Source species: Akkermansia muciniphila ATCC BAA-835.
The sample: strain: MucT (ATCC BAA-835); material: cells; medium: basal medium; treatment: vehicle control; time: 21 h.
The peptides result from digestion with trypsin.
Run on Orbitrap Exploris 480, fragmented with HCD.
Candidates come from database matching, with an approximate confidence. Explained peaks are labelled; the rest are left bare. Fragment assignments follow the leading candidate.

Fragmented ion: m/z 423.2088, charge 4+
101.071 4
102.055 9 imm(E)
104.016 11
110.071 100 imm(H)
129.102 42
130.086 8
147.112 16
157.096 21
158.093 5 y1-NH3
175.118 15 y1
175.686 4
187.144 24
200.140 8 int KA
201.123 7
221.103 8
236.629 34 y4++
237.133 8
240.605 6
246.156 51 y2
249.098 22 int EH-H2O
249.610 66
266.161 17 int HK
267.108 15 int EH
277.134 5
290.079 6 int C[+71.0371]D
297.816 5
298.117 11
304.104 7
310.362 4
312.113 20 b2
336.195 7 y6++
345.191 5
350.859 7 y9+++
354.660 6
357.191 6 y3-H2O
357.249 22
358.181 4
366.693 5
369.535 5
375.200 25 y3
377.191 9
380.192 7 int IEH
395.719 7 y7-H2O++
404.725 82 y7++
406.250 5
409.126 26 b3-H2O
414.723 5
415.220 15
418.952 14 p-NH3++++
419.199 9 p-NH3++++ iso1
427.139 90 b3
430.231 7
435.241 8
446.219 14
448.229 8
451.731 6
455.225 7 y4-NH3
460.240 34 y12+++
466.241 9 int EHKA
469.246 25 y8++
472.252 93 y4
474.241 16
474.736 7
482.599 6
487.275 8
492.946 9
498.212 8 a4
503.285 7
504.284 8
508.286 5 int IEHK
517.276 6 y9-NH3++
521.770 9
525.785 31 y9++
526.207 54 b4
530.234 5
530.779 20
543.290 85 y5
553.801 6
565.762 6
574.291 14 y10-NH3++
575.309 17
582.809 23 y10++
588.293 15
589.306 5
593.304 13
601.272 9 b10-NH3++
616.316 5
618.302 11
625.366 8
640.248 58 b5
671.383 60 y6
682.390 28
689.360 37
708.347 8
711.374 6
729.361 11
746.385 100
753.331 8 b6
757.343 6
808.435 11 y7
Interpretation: HC[+71.0371]DVNIEHKAPEAR (75%)
Neutral mass: 1688.806 Da